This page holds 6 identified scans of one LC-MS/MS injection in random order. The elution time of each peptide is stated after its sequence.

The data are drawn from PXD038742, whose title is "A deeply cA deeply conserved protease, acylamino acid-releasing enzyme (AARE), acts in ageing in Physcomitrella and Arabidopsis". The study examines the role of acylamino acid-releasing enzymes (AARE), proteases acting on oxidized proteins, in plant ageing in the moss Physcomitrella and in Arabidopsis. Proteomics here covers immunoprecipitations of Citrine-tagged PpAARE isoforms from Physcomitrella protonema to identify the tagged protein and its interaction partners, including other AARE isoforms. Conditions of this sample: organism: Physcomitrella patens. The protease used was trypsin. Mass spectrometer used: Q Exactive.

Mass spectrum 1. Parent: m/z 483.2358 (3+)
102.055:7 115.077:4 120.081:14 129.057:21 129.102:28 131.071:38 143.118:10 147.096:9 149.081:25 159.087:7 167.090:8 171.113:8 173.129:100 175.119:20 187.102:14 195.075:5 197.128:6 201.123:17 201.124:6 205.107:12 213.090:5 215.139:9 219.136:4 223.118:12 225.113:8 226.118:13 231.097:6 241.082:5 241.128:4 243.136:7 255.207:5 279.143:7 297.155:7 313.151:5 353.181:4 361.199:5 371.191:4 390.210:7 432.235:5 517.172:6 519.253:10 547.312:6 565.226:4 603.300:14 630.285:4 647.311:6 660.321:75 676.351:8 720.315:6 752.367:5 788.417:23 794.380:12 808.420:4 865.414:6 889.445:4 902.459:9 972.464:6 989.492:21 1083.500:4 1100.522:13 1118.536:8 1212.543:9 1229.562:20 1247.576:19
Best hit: SLEESNKGGNAWR
Confidence: 99%
Assignments: imm(E) 102.055, a2 173.129, y1 175.119, b2 201.123, internal-LE-CO 215.139, internal-LE 243.136, y2 361.199, y3 432.235, y5 603.300, y6 660.321, y7 788.417, y8 902.459, y9-NH3 972.464, y9 989.492, y10-H2O 1100.522, y10 1118.536, y11-H2O 1229.562, y11 1247.576
Probable co-eluting peptide: VAFQEAGSR/2 at m/z 482.74, with b2 171.113, y4 390.210, y5 519.253, y6 647.311, y7 794.380, y8 865.414
Eluted at 27.5 min

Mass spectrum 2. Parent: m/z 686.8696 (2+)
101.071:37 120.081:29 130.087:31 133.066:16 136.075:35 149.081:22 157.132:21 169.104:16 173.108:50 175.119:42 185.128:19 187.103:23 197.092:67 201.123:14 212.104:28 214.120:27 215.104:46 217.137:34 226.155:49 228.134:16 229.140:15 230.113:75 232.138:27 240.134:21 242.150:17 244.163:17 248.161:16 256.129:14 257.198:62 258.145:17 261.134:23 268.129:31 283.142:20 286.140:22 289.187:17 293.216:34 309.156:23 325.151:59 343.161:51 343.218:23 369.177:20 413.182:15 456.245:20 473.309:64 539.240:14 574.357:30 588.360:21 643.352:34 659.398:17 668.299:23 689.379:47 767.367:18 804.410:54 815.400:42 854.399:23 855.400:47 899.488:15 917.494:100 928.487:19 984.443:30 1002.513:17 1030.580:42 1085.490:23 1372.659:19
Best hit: [Acetyl]-ATQIIDDTPKTK
Confidence: 99%
Assignments: imm(Q) 101.071, y1-NH3 130.087, b2-H2O 197.092, b2 215.104, y2 248.161, b3-H2O 325.151, b3 343.161, b4 456.245, y4 473.309, y5 574.357, y6 689.379, y7 804.410, y8-H2O 899.488, y8 917.494, y9 1030.580
Eluted at 34.3 min

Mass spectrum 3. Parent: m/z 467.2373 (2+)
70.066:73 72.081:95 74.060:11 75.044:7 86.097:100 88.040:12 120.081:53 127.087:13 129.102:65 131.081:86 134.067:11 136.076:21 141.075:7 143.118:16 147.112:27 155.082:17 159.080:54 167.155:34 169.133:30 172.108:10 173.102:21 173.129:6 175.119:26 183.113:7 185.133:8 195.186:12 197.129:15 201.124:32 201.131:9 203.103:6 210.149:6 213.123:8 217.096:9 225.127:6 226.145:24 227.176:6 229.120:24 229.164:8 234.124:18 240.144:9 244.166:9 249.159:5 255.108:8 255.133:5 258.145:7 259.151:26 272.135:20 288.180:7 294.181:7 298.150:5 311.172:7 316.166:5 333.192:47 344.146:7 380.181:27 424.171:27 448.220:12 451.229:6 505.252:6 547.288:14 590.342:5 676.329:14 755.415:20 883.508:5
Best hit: SAVEVDWK
Confidence: 99%
Assignments: imm(V) 72.081, imm(D) 88.040, y1-H2O 129.102, a2 131.081, y1 147.112, b3 258.145, y2-NH3 316.166, y2 333.192, internal-EVD 344.146, y3 448.220, y4 547.288, y5 676.329
Eluted at 32.3 min

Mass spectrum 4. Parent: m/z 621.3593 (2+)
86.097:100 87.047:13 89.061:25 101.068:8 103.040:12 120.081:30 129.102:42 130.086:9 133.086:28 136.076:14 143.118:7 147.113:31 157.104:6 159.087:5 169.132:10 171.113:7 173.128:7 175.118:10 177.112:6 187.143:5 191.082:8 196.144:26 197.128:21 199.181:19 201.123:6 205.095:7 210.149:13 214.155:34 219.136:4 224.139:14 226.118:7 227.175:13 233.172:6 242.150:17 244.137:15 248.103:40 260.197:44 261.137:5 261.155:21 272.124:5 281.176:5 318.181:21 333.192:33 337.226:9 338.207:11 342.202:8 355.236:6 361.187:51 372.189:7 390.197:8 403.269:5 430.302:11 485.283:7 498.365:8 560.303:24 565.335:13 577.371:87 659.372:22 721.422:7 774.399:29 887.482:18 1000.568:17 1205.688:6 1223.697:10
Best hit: QILLDVGLENK
Confidence: 99%
Assignments: imm(L/I) 86.097, y1-H2O 129.102, y1-NH3 130.086, y1 147.113, a2 214.155, b2-H2O 224.139, b2 242.150, y2 261.155, internal-DVG 272.124, b3-H2O 337.226, b3-NH3 338.207, internal-LLD 342.202, b3 355.236, y3-H2O 372.189, y3 390.197, y5 560.303, b5-H2O 565.335, y6 659.372, b7-H2O 721.422, y7 774.399, y8 887.482, y9 1000.568
Eluted at 40.3 min

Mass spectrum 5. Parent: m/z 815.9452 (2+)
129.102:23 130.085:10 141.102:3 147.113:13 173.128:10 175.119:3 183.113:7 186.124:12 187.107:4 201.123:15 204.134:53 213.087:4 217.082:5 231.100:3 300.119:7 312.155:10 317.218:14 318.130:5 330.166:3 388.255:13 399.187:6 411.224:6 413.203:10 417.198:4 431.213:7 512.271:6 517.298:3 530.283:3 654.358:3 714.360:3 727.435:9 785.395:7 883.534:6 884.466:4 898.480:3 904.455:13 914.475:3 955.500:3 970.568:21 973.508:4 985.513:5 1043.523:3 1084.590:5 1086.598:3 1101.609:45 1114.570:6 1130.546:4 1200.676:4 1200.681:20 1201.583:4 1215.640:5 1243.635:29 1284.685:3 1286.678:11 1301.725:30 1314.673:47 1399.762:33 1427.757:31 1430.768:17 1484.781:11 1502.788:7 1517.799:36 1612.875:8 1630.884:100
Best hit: ISETVMSRPLEAIGK
Confidence: 99%
Assignments: y1-H2O 129.102, y1-NH3 130.085, y1 147.113, a2 173.128, b2-H2O 183.113, y2-H2O 186.124, y2-NH3 187.107, b2 201.123, y2 204.134, internal-ET-H2O 213.087, internal-SE 217.082, internal-ET 231.100, internal-SET-H2O 300.119, b3-H2O 312.155, y3 317.218, internal-SET 318.130, b3 330.166, y4 388.255, internal-PLEA 411.224, b4-H2O 413.203, internal-SETV 417.198, b4 431.213, b5-H2O 512.271, y5 517.298, b5 530.283, y7 727.435, y8 883.534, b8 904.455, y9 970.568, y10-NH3 1084.590, y10 1101.609, y11 1200.676, a11 1215.640, b11 1243.635, a12 1286.678, y12 1301.725, b12 1314.673, a13 1399.762, b13 1427.757, y13 1430.768, b14 1484.781, y14 1517.799, parent 1630.884
Eluted at 37.9 min

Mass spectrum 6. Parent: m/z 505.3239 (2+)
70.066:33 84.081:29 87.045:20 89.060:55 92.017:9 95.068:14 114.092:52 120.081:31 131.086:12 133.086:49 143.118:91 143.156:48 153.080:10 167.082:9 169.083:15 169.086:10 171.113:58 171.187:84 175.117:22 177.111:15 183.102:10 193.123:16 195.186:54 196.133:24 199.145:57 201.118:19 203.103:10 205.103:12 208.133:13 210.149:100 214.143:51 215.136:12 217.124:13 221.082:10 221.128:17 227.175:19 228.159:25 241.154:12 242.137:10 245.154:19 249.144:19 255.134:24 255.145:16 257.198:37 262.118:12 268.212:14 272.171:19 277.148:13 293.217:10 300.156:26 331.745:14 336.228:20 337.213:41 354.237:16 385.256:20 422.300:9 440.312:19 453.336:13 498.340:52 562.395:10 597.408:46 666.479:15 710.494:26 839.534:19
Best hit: AVELVILPR
Confidence: 99%
Assignments: imm(P) 70.066, a2 143.118, b2 171.113, y1 175.117, y2-NH3 255.145, y2 272.171, b3 300.156, y3 385.256, y4 498.340, y5 597.408, y6 710.494, y7 839.534
Eluted at 41.5 min